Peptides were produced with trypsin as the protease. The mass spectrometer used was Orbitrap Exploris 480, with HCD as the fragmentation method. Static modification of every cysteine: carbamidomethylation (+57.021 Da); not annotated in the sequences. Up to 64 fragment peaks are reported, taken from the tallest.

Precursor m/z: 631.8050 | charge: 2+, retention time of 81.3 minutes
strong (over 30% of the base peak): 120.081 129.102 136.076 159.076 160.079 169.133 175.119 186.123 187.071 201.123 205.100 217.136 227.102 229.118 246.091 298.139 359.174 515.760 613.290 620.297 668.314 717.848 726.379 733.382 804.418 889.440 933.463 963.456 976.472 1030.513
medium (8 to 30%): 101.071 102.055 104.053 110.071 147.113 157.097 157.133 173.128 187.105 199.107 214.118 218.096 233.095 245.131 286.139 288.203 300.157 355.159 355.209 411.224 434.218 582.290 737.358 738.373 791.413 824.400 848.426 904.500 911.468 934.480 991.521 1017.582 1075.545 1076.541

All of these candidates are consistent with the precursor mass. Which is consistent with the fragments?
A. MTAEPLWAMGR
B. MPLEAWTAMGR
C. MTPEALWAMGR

Option C: MTPEALWAMGR. In terms of matched b and y ions, the counts are 7 for A, 2 for B and 9 for C.

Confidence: 99%
Assigned peaks: 102.055 immonium E, 104.053 immonium M, 175.119 y1, 205.100 a2, 233.095 b2, 298.139 int. PEA, 411.224 int. PEAL, 434.218 y4, 515.760 y9^2+, 620.297 y5, 733.382 y6, 804.418 y7, 933.463 y8, 1030.513 y9
Further peaks fit a co-eluting peptide: LMNVVGDSIDGMKELDR [z=3] - 245.131 b2, 359.174 b3, 791.413 y6, 848.426 y7, 963.456 y8, 1076.541 y9